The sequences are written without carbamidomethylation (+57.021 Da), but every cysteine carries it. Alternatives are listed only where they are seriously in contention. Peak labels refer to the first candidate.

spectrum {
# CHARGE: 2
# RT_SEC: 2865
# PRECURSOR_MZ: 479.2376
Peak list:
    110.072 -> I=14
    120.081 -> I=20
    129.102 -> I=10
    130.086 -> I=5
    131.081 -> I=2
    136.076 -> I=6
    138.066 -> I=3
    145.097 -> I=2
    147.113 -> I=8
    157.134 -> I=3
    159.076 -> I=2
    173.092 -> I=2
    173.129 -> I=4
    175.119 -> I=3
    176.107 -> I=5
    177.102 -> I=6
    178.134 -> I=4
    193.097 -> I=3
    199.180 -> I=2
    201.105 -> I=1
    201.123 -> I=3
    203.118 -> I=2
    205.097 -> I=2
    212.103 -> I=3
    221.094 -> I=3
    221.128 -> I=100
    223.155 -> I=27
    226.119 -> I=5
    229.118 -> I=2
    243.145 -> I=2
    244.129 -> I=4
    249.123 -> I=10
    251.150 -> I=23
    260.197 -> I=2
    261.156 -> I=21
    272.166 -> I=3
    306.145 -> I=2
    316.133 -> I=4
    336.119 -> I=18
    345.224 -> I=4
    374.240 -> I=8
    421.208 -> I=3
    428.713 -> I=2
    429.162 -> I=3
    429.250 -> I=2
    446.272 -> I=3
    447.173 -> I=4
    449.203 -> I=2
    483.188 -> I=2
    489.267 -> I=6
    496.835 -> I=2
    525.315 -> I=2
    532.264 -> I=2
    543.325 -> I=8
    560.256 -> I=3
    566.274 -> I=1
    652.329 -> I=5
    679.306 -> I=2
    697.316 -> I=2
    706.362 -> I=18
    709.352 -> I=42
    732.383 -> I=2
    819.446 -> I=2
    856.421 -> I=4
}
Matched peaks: 147.113 [y1 +K]; 261.156 [y2 +N]; 374.240 [y3 +I]; 489.267 [y4 +D]; 652.329 [y5 +Y]; 709.352 [y6 +G]; 856.421 [y7 +F]; 428.713 [y7++]; 249.123 [b2 +TF]; 306.145 [b3 +G]; 697.316 [b6 +YDI]; 129.102 [y1-H2O]; 130.086 [y1-NH3]; 243.145 [y2-H2O]; 244.129 [y2-NH3]; 679.306 [b6-H2O]; 221.128 [a2]; 177.102 [internal-FG-CO]; 193.097 [internal-GY-CO]; 201.123 [internal-DI-CO]; 205.097 [internal-FG]; 221.094 [internal-GY]; 229.118 [internal-DI]; 336.119 [internal-GYD]; 449.203 [internal-GYDI]; 483.188 [internal-FGYD]; 120.081 [imm F]; 136.076 [imm Y]
Assignment: TFGYDINK
Est. probability: 0.99
Mods: none
Formula: C44H64N10O14
Calculated monoisotopic mass: 956.4603 Da
Precursor error: +0.3 ppm
Bonds covered: 7 of 7
Protein: Uncharacterized protein (A0A0F7SQ49)
Protein positions: 335-342
Organism: Phaffia rhodozyma
Observed mass: 956.461 Da
Stretches of unproven order: none

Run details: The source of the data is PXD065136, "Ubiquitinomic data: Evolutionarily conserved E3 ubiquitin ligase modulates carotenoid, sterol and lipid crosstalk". The analysed material came from Phaffia rhodozyma. Experimental condition: strain: CBS 6938; genotype: wild type; material: cells; time: 12 h culture; extract: K-ε-GG ubiquitin remnant peptide enrichment. For digestion, trypsin was used. Mass spectrometer Q Exactive HF-X, fragmentation HCD.